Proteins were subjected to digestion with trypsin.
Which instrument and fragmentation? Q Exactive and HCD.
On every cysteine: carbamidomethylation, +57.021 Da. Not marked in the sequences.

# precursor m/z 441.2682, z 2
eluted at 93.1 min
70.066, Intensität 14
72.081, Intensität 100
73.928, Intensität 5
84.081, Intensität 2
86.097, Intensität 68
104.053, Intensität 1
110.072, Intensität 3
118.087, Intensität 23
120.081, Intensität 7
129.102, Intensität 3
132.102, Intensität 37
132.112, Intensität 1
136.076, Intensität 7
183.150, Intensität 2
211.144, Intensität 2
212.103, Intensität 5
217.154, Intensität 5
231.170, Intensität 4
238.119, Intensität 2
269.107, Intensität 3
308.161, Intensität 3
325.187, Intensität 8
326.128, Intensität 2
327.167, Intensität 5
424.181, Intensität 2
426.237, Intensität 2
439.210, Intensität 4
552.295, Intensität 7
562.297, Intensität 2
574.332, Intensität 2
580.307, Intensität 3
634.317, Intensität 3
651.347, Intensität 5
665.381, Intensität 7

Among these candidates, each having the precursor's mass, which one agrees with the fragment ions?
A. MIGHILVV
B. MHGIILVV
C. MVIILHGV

MHGIILVV, labeled B.

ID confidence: very high, 99%
Peaks accounted for:
  72.081 imm(V)
  86.097 imm(L/I)
  118.087 y1+
  665.381 b6+
  552.295 b5+
  217.154 y2+
  439.210 b4+
  110.072 imm(H)
  269.107 b2+
  326.128 b3+
  104.053 imm(M)